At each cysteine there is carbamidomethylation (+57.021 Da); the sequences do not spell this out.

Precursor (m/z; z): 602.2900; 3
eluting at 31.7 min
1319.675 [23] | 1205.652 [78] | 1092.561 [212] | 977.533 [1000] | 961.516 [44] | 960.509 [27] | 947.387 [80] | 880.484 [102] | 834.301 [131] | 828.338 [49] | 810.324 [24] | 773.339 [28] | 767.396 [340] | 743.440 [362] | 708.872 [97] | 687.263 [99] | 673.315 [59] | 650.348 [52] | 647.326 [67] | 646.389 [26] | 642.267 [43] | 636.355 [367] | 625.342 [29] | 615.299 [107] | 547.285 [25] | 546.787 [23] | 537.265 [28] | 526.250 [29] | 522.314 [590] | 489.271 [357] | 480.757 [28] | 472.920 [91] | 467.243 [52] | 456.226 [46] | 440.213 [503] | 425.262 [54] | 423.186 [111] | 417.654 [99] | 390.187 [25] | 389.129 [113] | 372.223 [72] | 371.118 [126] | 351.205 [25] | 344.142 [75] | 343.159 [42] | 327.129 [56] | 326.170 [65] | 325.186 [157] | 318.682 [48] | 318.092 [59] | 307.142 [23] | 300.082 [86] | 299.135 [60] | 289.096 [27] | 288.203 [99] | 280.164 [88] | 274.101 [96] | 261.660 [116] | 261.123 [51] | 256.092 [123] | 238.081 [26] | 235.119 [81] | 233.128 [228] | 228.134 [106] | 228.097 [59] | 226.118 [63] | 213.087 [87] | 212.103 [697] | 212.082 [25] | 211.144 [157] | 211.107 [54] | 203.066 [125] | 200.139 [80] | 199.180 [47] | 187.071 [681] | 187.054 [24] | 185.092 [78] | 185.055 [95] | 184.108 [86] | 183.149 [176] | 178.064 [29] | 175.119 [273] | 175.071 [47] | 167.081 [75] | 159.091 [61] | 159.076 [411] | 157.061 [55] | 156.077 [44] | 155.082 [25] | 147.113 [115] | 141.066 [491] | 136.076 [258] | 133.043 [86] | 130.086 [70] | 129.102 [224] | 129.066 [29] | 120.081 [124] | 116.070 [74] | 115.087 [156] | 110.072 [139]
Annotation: 175.119 = y(1) +R, 288.203 = y(2) +I, 425.262 = y(3) +H, 522.314 = y(4) +P, 261.660 = y(4) 2+, 636.355 = y(5) +N, 318.682 = y(5) 2+, 767.396 = y(6) +M, 880.484 = y(7) +L, 977.533 = y(8) +P, 489.271 = y(8) 2+, 1092.561 = y(9) +D, 546.787 = y(9) 2+, 1205.652 = y(10) +L, 1319.675 = y(11) +N, 708.872 = y(12) 2+ +P, 187.071 = b(2) +AD, 274.101 = b(3) +S, 389.129 = b(4) +D, 828.338 = b(8), 960.509 = y(8)-NH3, 480.757 = y(8)-NH3 2+, 256.092 = b(3)-H2O, 371.118 = b(4)-H2O, 810.324 = b(8)-H2O, 159.076 = a(2), 175.071 = internal DS-CO, 183.149 = internal PL-CO, 184.108 = internal PN-CO, 185.055 = internal DS-H2O, 185.092 = internal DP-CO, 200.139 = internal NL-CO, 203.066 = internal DS, 211.144 = internal PL, 212.103 = internal PN, 213.087 = internal DP, 228.134 = internal NL, 235.119 = internal PH, 300.082 = internal DSD-H2O, 318.092 = internal DSD, 325.186 = internal PNL, 326.170 = internal LDP, 327.129 = internal DPN, 343.159 = internal NLD, 440.213 = internal DPNL, 456.226 = internal PLMN, 537.265 = internal PNLDP, 650.348 = internal PNLDPL, 110.072 = imm H, 547.285 = y(9) 2+ 13C
Candidate peptides:
1. ADSDPNLDPLMNPHIR - fairly high
Monoisotopic mass: 1803.8574 Da
Precursor error: -5.1 ppm
From protein: Zinc finger protein-like 1 (ZFPL1, O95159)
Position in protein: 291-306
Protein's organism: Homo sapiens

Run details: Species sampled: Homo sapiens. The sample: material: urine; clinical group: healthy; extract: protein fraction (ultrafiltration retentate, digested); fraction: fraction 6; method: LC-MS/MS, Q Exactive. Precursors were fragmented using HCD.